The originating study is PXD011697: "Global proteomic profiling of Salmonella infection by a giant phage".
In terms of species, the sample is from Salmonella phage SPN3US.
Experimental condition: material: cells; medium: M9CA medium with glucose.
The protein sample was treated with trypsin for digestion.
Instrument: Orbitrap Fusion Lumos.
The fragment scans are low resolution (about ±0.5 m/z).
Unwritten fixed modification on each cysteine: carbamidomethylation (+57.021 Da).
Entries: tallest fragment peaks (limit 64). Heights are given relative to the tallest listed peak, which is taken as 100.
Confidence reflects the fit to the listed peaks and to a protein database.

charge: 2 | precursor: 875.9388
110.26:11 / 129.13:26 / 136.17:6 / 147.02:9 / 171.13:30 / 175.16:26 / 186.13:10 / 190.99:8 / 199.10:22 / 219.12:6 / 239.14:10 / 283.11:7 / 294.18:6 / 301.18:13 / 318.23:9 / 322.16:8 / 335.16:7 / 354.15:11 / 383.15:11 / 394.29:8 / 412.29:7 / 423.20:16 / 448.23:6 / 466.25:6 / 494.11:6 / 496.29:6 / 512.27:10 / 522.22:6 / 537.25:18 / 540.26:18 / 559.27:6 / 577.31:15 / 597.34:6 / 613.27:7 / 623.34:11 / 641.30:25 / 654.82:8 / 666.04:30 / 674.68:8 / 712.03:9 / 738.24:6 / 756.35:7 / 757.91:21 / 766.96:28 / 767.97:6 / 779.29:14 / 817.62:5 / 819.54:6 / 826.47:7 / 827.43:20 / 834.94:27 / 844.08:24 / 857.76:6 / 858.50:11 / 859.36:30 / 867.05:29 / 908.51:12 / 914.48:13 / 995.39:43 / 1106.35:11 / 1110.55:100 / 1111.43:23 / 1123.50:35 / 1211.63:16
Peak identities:
- 175.16: y1 +R
- 383.15: y3 +AH
- 496.29: y4 +L
- 827.43: y7 +PAY
- 914.48: y8 +S
- 1110.55: y10 +PV
- 1211.63: y11 +T
- 766.96: y14++ +PSH
- 219.12: b2 +M[Oxidation]A
- 540.26: b5 +PSH
- 641.30: b6 +T
- 738.24: b7 +P
- 294.18: y2-H2O
- 597.34: y11-H2O++
- 666.04: y12-H2O++
- 757.91: y14-H2O++
- 522.22: b5-H2O
- 623.34: b6-H2O
- 190.99: a2
- 512.27: a5
- 613.27: a6
- 867.05: p-H2O++
- 136.17: Imm-Y
- 1111.43: y10 isotope
Leading candidate: M[Oxidation]APSHTPVSPAYLAHR
Match confidence: confident
Theoretical neutral mass: 1749.8621 Da; Error: +0.6 ppm; Explained intensity: 45%; Bond coverage: 9 of 15; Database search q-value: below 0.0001; Taxon: Salmonella phage; Observed mass: 1749.863 Da